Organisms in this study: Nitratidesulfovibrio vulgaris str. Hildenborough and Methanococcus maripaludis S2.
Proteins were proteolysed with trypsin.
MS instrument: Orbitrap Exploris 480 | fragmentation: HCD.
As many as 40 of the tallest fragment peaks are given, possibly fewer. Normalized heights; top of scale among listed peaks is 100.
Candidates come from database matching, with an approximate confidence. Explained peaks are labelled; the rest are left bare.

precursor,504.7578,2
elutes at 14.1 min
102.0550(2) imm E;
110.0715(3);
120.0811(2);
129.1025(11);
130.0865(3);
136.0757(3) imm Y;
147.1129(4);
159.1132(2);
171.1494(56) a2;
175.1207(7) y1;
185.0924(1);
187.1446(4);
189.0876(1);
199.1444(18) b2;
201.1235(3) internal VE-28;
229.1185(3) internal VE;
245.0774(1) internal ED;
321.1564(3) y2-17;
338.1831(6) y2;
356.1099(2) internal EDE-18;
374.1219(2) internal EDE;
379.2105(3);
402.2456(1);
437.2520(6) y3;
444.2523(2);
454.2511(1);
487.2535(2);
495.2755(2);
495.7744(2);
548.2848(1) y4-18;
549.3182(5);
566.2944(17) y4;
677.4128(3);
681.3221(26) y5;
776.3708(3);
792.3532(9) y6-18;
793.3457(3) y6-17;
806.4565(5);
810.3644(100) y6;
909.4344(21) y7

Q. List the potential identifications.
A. VVEDEVYR (confident)